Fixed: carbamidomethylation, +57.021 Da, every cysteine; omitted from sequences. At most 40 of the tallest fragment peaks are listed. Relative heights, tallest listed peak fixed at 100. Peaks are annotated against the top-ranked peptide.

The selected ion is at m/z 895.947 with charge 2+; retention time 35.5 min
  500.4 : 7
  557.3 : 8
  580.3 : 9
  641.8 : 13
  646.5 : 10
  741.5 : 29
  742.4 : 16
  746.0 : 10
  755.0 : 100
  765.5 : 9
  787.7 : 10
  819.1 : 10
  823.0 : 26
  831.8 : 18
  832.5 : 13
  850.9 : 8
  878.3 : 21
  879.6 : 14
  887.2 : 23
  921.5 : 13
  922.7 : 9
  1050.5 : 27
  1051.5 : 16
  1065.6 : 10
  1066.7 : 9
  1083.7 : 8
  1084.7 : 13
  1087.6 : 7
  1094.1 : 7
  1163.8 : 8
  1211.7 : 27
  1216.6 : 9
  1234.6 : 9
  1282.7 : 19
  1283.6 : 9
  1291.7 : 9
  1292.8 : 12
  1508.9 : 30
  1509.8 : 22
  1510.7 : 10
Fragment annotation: y5 500.4, y6 +G 557.3, y8 +PS 741.5, y11 +GRE 1083.7, y13 +GA 1211.7, y14 +A 1282.7, y14^2 641.8, y16 +PE 1508.9, y16^2 755.0, y17^2 +Q 819.1, b6 580.3, b9 +GAG 765.5, b10 +R 921.5, b11 +E 1050.5, b13 +PS 1234.6, b14 +G 1291.7, b14^2 646.5, b17^2 +PGQ 787.7, b18^2 +A 823.0, y11-H2O 1065.6, y16-H2O^2 746.0, b13-H2O 1216.6, precursor-H2O^2 887.2, y8 M+1 742.4, b11 M+1 1051.5, y14 M+1 1283.6, y16 M+1 1509.8
Call: PGQPEAGAGREPSGPGQAK (secure, 99%)
Modified residues: none
Backbone bonds with an ion: 12 of 18
Residues the ladder does not order: P1-G2, P4-E5, G7-A8, P12-S13, P15-Q17

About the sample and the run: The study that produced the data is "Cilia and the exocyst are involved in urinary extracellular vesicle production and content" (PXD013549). Species sampled: Canis lupus familiaris. Recorded for this sample: strain: MDCK; material: extracellular vesicles from conditioned medium; medium: MEM with 5% exosome-depleted FBS; extract: ultracentrifugation pellet, tryptic digest. Digestion of the proteins employed trypsin. The mass spectrometer was LTQ Orbitrap Elite. Expect fragment mass errors of up to 0.5 m/z.